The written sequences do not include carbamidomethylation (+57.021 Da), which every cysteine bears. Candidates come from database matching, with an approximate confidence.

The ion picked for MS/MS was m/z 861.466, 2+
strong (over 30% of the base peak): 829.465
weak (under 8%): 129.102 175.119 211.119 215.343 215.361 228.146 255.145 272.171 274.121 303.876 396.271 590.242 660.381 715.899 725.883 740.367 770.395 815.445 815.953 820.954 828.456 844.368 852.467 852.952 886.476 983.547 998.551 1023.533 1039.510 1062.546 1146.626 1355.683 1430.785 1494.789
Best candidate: ARPVM[+15.9949]KHPEQIFPR
Estimated confidence: strong
Competing matches: none found
Modified residues: oxidation on M5 | Calculated mass: 1720.9195 Da | Cleavages seen: 6 of 13 | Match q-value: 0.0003 | Organism: Homo sapiens | Precursor neutral mass: 1720.917 Da | Order not shown by the fragments: A1-R2, P3-K6, P8-E9, Q10-F12
Peak identities: 175.119 y(1)+ | 272.171 y(2)+ | 660.381 y(5)+ | 886.476 y(7)+ | 1023.533 y(8)+ | 1494.789 y(12)+ | 228.146 b(2)+ | 1062.546 b(9)+ | 725.883 b(12)++ | 255.145 y(2)-NH3+ | 1430.785 y(12)-CH4SO+ | 211.119 b(2)-NH3+ | 998.551 b(9)-CH4SO+ | 829.465 precursor-CH4SO++ | 852.467 precursor-H2O++ | 852.952 precursor-NH3++

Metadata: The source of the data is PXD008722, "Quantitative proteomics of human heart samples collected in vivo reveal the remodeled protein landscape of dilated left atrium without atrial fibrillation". Taxonomy: Homo sapiens. The sample: material: right atrium biopsy; clinical group: mitral valve regurgitation; fraction: 3. Digestion protease: trypsin. Instrument: Q Exactive; fragmentation: HCD.